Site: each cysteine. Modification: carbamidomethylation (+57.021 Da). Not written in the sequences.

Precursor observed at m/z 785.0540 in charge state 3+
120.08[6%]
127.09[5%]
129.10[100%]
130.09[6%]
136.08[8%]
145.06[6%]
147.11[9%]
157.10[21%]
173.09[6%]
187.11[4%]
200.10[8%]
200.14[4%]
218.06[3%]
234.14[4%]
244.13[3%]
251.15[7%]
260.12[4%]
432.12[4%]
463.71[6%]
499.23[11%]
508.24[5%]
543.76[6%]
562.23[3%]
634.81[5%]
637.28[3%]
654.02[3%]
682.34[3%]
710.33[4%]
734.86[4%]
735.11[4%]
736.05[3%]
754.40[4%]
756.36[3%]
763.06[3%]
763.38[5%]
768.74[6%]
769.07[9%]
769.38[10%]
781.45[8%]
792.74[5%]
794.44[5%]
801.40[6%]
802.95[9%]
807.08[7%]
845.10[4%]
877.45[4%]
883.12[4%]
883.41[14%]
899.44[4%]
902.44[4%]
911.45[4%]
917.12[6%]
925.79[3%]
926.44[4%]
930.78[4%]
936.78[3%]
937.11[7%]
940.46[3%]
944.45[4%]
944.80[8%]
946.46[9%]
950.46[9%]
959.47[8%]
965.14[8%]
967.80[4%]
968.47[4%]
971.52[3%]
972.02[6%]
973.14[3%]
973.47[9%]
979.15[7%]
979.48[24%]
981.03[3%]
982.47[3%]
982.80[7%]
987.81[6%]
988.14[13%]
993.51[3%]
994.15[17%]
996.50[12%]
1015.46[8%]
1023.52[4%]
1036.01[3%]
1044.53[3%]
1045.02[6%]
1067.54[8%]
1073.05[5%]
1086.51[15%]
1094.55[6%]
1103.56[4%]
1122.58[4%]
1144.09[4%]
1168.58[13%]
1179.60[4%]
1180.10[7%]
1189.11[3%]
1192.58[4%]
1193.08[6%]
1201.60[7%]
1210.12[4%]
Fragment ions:
  120.08 imm F
  129.10 y1-H2O
  130.09 y1-NH3
  147.11 y1
  200.14 y2-H2O
  251.15 b2
  463.71 b8-H2O++
  499.23 b9-H2O++
  508.24 b9++
  543.76 b10++
  634.81 b12-H2O++
  682.34 y6
  710.33 b6
  877.45 y17-H2O++
  883.41 y8
  944.45 b18++
  979.48 y9-NH3
  996.50 y9
  1015.46 b9
  1067.54 y10
  1086.51 b10
  1168.58 y11
Top hit: LHPM[+15.9949]SQFSAAVTALNSESTFAK (0.99)
Calculated monoisotopic mass: 2352.1420 Da
Intensity explained: 39%
Bonds covered: 11 of 21
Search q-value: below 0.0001
Protein match: Citrate synthase (LOC113496076, A0A7E5VS57)
Position in protein: 164-185
Protein's organism: Trichoplusia ni
Measured neutral mass: 2352.140 Da

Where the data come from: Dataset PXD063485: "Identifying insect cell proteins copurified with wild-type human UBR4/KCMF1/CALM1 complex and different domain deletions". The sample comes from Trichoplusia ni. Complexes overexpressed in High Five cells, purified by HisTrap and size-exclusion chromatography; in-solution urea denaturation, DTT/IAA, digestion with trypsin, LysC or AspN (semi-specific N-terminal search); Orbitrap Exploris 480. Conditions of this sample: strain: High Five cells; material: purified recombinant human UBR4/KCMF1/CALM1 complex with copurified insect proteins; extract: HisTrap affinity and size-exclusion purification. Enzyme: trypsin. The mass spectrometer used was Orbitrap Exploris 480, with HCD as the fragmentation method.